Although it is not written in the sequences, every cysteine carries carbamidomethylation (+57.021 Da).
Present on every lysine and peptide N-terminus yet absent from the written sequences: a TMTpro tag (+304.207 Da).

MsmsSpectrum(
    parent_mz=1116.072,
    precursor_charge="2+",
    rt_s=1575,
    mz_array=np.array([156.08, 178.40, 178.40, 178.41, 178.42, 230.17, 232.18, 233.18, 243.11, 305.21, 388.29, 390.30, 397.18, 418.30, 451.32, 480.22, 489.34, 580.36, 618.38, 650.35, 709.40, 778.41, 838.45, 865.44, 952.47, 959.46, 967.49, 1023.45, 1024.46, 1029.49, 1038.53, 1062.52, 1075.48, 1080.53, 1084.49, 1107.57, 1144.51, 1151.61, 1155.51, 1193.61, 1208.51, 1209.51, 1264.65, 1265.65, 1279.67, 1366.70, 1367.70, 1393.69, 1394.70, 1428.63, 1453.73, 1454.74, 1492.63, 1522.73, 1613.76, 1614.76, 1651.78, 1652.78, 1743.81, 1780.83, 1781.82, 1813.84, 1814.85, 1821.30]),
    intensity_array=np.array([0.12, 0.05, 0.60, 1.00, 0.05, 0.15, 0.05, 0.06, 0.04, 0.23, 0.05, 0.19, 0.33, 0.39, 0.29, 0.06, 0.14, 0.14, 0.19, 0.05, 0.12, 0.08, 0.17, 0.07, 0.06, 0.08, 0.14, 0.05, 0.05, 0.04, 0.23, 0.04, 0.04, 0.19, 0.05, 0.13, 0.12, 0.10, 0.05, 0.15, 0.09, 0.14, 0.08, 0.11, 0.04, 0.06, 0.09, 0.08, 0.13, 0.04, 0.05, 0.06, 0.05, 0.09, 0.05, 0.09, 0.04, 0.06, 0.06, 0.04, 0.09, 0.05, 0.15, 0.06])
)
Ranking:
- IAECSSQLAEEEEK (0.99)
Modifications: only the fixed ones
Calculated mass: 2230.1284 Da
Intensity explained: 54%
Cleavages seen: 13 of 13
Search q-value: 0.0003
From protein: Myosin-10 (MYH10, P35580)
Species: Homo sapiens
Observed mass: 2230.129 Da
Fragment annotation: {"451.32": "y1", "580.36": "y2", "709.40": "y3", "838.45": "y4", "967.49": "y5", "1038.53": "y6", "1151.61": "y7", "1279.67": "y8", "1366.70": "y9", "1453.73": "y10", "1613.76": "y11", "1813.84": "y13", "418.30": "b1", "489.34": "b2", "618.38": "b3", "778.41": "b4", "865.44": "b5", "952.47": "b6", "1080.53": "b7", "1193.61": "b8", "1264.65": "b9", "1393.69": "b10", "1522.73": "b11", "1651.78": "b12", "1780.83": "b13", "1062.52": "b7-18", "390.30": "a1", "1107.57": "parent-17^2", "305.21": "whole tag", "1265.65": "b9+i", "1367.70": "y9+i", "1394.70": "b10+i", "1454.74": "y10+i", "1614.76": "y11+i", "1652.78": "b12+i", "1781.82": "b13+i"}

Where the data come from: Organism(s): Homo sapiens. Conditions of this sample: strain: HCT116; material: cell lysate; extract: soluble fraction after 48-58 °C heat gradient; multiplexed treatments: water control, O-acetyl-ADP-ribose, ADP-ribose, nicotinamide, NAD, AMP (1 mM each). The proteins underwent trypsin digestion. MS instrument: Orbitrap Fusion Lumos | fragmentation: HCD.